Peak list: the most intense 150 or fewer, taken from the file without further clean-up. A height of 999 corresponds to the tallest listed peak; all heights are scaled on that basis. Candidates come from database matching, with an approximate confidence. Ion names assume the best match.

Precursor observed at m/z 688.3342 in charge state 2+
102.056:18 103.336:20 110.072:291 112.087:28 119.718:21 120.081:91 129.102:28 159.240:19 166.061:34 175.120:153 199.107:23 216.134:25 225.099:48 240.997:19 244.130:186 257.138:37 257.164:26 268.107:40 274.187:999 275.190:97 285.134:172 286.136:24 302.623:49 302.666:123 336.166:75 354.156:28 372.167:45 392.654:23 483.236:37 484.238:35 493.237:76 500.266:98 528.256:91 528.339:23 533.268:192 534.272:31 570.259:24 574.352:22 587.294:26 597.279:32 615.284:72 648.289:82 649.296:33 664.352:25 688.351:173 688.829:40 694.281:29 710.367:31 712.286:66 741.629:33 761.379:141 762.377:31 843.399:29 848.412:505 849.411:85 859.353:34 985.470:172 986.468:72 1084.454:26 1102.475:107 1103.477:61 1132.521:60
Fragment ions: y1 at 175.120; y2 at 274.187; y5 at 533.268; y6 at 648.289; y7 at 761.379; y8 at 848.412; y9 at 985.470; y9²⁺ at 493.237; b3 at 244.130; b5 at 528.256; b6 at 615.284; b8 at 843.399; b11 at 1102.475; y2-NH3 at 257.164; b6-H2O at 597.279; b7-H2O at 710.367; b11-H2O at 1084.454; a3 at 216.134; a6 at 587.294; internal HS at 225.099; internal FH-CO at 257.138; internal FH at 285.134; internal FHS-H2O at 354.156; internal FHS at 372.167; immonium H at 110.072; immonium R-NH3 at 112.087; immonium F at 120.081; y2+i at 275.190; internal FH+i at 286.136; y5+i at 534.272; y6+i at 649.296; y7+i at 762.377; y8+i at 849.411; y9+i at 986.468; b11+i at 1103.477
Proposed peptides:
1) SGVFHSLDSGDVR, confident
Modifications: none; Calculated mass: 1374.6528 Da; Precursor error: +0.8 ppm; Matched intensity: 78%; Bonds covered: 8 of 12

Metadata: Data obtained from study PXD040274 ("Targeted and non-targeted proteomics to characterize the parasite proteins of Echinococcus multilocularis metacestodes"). The sample was obtained from Echinococcus multilocularis. Vesicle tissue lysed in 8 M urea, reduced, alkylated, short SDS-PAGE, lane cut into five slices, in-gel trypsin digestion; nanoLC C18 40-min gradient on Q Exactive, data-dependent top-10 label-free acquisition. Enzyme used for proteolysis: trypsin. Fragmentation mode: HCD.